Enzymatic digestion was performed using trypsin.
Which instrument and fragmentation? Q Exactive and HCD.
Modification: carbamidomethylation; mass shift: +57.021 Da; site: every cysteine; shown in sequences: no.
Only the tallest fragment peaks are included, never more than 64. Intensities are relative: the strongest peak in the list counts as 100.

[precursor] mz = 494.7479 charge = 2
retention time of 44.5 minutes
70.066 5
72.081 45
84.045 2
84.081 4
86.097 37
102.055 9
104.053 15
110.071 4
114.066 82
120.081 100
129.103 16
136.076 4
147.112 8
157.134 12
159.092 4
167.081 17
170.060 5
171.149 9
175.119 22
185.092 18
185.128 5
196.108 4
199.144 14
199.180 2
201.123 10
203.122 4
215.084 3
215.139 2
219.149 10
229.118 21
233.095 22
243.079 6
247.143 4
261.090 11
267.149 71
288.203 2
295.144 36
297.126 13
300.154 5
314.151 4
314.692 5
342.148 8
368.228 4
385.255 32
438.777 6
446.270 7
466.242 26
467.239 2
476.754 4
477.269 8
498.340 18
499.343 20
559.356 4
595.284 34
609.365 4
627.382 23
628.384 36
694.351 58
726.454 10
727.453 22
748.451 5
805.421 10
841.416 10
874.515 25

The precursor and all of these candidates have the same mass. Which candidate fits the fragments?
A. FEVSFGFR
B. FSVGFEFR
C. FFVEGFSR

Answer: C

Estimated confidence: 0.99
Assigned peaks: 175.119: y1 +R, 466.242: y4 +GFS, 595.284: y5 +E, 694.351: y6 +V, 841.416: y7 +F, 295.144: b2 +FF, 267.149: a2, 72.081: immonium V, 84.045: immonium E-H2O, 102.055: immonium E, 120.081: immonium F